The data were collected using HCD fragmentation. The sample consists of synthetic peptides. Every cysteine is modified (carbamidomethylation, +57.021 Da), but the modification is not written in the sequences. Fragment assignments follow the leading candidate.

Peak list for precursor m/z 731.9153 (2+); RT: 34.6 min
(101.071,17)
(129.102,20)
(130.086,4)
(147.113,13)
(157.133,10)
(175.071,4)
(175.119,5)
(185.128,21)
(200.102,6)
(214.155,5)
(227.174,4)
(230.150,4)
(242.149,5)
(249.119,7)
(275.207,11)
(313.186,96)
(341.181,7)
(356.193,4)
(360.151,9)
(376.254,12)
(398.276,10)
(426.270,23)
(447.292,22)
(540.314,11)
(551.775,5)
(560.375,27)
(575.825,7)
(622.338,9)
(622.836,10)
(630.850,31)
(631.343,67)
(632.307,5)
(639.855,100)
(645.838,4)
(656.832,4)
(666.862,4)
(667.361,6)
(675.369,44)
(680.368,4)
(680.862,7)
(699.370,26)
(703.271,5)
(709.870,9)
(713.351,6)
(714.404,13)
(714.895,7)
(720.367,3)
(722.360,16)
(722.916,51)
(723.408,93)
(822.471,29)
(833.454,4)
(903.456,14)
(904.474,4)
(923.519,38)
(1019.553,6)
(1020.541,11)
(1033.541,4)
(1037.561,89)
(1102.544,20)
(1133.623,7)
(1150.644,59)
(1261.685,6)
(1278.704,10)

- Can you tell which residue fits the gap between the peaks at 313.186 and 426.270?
  Taking the difference yields 113.084, in agreement with leucine or isoleucine (L/I), residue mass 113.084.

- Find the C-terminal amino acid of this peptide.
  Lysine, i.e. K.

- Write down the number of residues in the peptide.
  It contains 13 residues.

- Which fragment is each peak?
  147.11 -> y1+ +K; 275.21 -> y2+ +K; 376.25 -> y3+ +T; 447.29 -> y4+ +A; 560.38 -> y5+ +I; 822.47 -> y7+ +FD; 923.52 -> y8+ +T; 1037.56 -> y9+ +N; 1150.64 -> y10+ +L; 575.83 -> y10++; 1278.70 -> y11+ +Q; 639.86 -> y11++; 675.37 -> y12++ +A; 185.13 -> b2+ +LA; 313.19 -> b3+ +Q; 426.27 -> b4+ +L; 540.31 -> b5+ +N; 903.46 -> b8+ +TFD; 129.10 -> y1-H2O+; 130.09 -> y1-NH3+; 1019.55 -> y9-H2O+; 1020.54 -> y9-NH3+; 1133.62 -> y10-NH3+; 1261.69 -> y11-NH3+; 630.85 -> y11-H2O++; 631.34 -> y11-NH3++; 666.86 -> y12-NH3++; 157.13 -> a2+; 398.28 -> a4+; 722.92 -> prec-H2O++; 723.41 -> prec-NH3++; 200.10 -> internal AQ; 214.16 -> internal QL-CO; 230.15 -> internal TK; 242.15 -> internal QL; 356.19 -> internal QLN; 101.07 -> imm(Q); 667.36 -> y12-NH3++ M+1

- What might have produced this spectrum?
  LAQLNTFDIATKK
Probability correct: 99%

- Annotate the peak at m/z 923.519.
  m/z 923.519 is assigned as y8+, that is, the last 8 residues (TFDIATKK), charge 1+.